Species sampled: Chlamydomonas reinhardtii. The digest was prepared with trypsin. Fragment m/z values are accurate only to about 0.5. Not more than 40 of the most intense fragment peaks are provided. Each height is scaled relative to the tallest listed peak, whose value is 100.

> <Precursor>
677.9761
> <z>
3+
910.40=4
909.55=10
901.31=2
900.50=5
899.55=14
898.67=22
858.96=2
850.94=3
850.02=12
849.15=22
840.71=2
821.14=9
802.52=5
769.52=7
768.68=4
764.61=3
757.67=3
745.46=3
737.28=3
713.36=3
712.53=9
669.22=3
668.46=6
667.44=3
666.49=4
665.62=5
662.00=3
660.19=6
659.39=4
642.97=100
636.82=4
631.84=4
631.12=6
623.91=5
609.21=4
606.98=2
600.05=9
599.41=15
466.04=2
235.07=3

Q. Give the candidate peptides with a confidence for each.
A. DVTLNGSVSQMYQEM[Oxidation]ASR (prob. 99%)

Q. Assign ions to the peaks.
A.
b6 600.05
y5 609.21
y10++ 623.91
b13++ 712.53
y6 737.28
y13++ 745.46
y14++ 802.52
y15++ 858.96
y16++ 909.55

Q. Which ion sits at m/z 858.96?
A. It is y15++ at m/z 858.96: the last 15 residues (LNGSVSQMYQEMASR), charge 2+.

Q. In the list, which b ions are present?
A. b6 and b13.

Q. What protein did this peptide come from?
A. 60S ribosomal protein L18a (CHLRE_01g047750v5, A8HN50), residues 101 to 118.